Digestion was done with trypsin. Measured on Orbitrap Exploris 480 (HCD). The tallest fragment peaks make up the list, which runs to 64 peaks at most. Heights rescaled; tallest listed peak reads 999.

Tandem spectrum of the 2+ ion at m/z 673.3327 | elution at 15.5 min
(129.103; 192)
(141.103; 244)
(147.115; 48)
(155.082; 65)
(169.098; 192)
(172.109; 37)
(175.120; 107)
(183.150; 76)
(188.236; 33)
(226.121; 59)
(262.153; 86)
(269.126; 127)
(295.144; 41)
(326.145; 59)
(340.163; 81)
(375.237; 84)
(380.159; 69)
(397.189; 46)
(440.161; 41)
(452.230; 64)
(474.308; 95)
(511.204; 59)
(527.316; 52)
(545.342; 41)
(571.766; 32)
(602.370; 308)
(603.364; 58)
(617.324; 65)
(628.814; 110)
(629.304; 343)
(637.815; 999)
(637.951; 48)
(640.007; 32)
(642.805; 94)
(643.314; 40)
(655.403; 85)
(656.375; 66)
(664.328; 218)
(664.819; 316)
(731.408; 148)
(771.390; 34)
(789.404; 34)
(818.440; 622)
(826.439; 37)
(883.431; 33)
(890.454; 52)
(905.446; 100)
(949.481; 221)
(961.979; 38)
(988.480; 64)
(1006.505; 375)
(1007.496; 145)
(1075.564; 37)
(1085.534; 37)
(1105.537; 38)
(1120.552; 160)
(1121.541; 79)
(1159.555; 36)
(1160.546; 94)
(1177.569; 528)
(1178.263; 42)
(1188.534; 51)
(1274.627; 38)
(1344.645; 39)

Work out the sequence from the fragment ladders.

Neutral mass 1344.651 Da (precursor m/z 673.3327, 2+).

y ions: C-terminus first, starting mass water plus a proton (19.018):
y1 175.120: +156.102 = R
y2 262.153: +87.033 = S
y3 375.237: +113.084 = L/I
y4 474.308: +99.071 = V
y5 545.342: +71.034 = A
y6 602.370: +57.028 = G
y7 731.408: +129.038 = E
y8 818.440: +87.032 = S
y9 949.481: +131.041 = M
y10 1006.505: +57.024 = G
y11 1120.552: +114.047 = N
y12 1177.569: +57.017 = G
y13 1274.627: +97.058 = P
The whole peptide (MH+) lies 71.03 above the last y ion, matching A

b series (read from the N-terminus; start 1.007, a proton):
b2 169.098: +168.091 = possibly A + P (order not shown)
b3 226.121: +57.023 = G
b4 340.163: +114.042 = N
b5 397.189: +57.026 = G

Peptide match APGNGMSEGAVLSR; calc. mass 1344.646 Da. Caveat: nothing in these steps tells L from I.

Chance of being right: 0.99
Ion assignments: 637.815 = y13^2, 818.440 = y8, 1177.569 = y12, 1006.505 = y10, 629.304 = y13-NH3^2, 664.819 = p-NH3^2, 602.370 = y6, 141.103 = a2, 949.481 = y9, 664.328 = p-H2O^2, 169.098 = b2, 1120.552 = y11, 731.408 = y7, 269.126 = int(PGN), 628.814 = y13-H2O^2, 175.120 = y1, 474.308 = y4, 1160.546 = y12-NH3, 262.153 = y2, 375.237 = y3, 340.163 = b4, 380.159 = b5-NH3, 155.082 = int(PG), 226.121 = b3, 326.145 = int(PGNG), 511.204 = b6-NH3, 397.189 = b5, 545.342 = y5, 1274.627 = y13, 1159.555 = y12-H2O